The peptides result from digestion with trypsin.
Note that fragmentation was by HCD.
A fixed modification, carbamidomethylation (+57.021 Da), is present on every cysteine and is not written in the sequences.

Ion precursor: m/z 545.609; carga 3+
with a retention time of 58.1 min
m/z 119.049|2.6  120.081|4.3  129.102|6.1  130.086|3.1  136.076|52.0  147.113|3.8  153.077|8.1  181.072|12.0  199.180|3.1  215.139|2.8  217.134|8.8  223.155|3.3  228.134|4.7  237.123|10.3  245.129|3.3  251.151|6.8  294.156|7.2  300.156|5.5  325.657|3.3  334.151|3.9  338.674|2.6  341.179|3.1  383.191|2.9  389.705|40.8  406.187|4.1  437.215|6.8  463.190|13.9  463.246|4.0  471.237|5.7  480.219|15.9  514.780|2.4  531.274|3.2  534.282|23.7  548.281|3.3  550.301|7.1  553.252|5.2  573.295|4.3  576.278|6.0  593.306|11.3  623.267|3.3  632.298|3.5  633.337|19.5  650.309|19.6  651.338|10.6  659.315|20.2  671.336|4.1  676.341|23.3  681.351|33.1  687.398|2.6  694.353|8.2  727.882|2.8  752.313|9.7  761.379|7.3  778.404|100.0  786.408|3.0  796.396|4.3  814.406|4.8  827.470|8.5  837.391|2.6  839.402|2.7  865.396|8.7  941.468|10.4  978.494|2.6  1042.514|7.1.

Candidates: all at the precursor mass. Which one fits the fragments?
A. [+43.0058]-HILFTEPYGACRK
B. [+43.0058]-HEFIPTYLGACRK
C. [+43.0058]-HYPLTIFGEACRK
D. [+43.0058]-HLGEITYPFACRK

D; [+43.0058]-HLGEITYPFACRK. The matched b and y ions number 7 for A, 5 for B, 5 for C and 17 for D.

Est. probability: 99%
Identified fragments:
120.08	immonium F
129.10	y1-H2O
130.09	y1-NH3
136.08	immonium Y
147.11	y1
153.08	a1
181.07	b1
215.14	internal IT
217.13	internal PF-CO
245.13	internal PF
294.16	b2
300.16	internal LGE
338.67	b6-H2O++
341.18	y5++
389.71	y6++
463.25	y3
471.24	y7++
480.22	b4
534.28	y4
593.31	b5
632.30	internal PFACR
671.34	y11++
676.34	b6-H2O
681.35	y5
694.35	b6
727.88	y12++
761.38	y6-NH3
778.40	y6
839.40	b7-H2O
941.47	y7
1042.51	y8